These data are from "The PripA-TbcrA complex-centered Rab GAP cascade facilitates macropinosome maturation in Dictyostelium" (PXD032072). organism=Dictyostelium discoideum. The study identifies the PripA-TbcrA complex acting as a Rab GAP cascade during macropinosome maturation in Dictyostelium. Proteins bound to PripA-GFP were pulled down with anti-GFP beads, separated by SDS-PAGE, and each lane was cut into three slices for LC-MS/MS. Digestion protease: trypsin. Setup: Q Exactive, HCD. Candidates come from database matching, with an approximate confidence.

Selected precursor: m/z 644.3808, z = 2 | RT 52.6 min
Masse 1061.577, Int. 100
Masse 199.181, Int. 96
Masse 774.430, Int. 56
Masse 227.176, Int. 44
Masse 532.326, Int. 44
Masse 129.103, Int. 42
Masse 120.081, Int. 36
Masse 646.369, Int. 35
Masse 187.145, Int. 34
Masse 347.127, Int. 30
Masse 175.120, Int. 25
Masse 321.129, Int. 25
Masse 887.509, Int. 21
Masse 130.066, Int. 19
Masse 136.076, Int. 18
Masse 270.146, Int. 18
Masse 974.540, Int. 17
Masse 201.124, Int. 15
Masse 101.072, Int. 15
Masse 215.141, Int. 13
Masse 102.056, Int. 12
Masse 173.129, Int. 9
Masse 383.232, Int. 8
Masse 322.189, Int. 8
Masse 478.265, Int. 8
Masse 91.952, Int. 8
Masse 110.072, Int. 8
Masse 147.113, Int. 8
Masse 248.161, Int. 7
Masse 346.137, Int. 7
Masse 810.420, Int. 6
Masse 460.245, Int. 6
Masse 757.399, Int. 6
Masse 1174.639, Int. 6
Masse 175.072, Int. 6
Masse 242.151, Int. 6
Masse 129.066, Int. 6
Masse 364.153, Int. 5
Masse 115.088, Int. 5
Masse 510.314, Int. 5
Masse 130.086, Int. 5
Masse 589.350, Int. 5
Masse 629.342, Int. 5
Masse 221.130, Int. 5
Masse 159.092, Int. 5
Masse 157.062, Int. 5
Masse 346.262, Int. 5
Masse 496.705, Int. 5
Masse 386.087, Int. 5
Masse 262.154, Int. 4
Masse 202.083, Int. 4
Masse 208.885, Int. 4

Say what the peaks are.
101.072 is imm Q; 120.081 is imm F; 157.062 is SS-H2O internal; 173.129 is LS-CO internal; 175.072 is SS internal; 175.120 is y1; 199.181 is a2; 201.124 is LS internal; 227.176 is b2; 242.151 is IQ internal; 322.189 is y2; 383.232 is b4-H2O; 532.326 is y4; 629.342 is y5-NH3; 646.369 is y5; 757.399 is y6-NH3; 774.430 is y6; 887.509 is y7; 974.540 is y8; 1061.577 is y9

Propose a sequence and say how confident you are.
* LLSSIQNPIFR	99%

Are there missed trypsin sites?
Zero missed sites.

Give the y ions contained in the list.
y1, y2, y4, y5, y6, y7, y8 and y9.

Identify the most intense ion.
m/z 1061.577 is assigned as y9, that is, the last 9 residues (SSIQNPIFR), charge 1+.